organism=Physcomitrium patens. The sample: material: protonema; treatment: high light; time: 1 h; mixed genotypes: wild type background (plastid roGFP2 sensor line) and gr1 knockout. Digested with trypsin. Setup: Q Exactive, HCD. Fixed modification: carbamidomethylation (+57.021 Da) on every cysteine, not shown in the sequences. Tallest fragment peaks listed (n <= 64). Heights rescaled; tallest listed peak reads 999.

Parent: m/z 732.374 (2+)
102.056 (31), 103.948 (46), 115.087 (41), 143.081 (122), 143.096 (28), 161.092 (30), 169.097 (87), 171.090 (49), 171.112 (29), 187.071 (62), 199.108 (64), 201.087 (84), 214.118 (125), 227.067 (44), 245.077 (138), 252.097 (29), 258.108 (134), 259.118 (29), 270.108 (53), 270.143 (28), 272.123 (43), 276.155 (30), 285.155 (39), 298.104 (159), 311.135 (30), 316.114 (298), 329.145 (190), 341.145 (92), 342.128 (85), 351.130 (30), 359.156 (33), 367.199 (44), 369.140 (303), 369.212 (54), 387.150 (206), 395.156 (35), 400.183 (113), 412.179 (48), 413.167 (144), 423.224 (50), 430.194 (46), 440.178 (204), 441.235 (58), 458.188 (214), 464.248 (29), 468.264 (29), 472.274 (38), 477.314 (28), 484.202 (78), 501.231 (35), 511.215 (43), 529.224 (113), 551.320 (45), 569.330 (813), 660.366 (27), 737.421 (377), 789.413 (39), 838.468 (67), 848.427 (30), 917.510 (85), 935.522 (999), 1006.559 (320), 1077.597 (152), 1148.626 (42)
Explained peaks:
y2: 276.155
y4: 472.274
y5: 569.330
y7: 737.421
y7++: 369.212
y8: 838.468
y9: 935.522
y9++: 468.264
y10: 1006.559
y11: 1077.597
y12: 1148.626
b2: 245.077
b3: 316.114
b4: 387.150
b5: 458.188
b6: 529.224
y5-H2O: 551.320
y9-H2O: 917.510
b2-H2O: 227.067
b3-H2O: 298.104
b4-H2O: 369.140
b5-H2O: 440.178
b6-H2O: 511.215
a1: 102.056
a4: 359.156
a5: 430.194
a6: 501.231
AA-CO internal: 115.087
AA internal: 143.081
AP internal: 169.097
PT-CO internal: 171.112
DA internal: 187.071
PT internal: 199.108
AAA internal: 214.118
DAA internal: 258.108
APT internal: 270.143
AAAA internal: 285.155
DAAA internal: 329.145
APTP internal: 367.199
PPVE internal: 423.224
PTPAP internal: 464.248
Top candidate: EDAAAAPTPAPPVEK (prob. 0.99)
PTMs: none
Chemical formula: C64H102N16O23
Share of listed intensity explained: 83%
Taxon: Physcomitrium patens
Specificity: one end was not made by the enzyme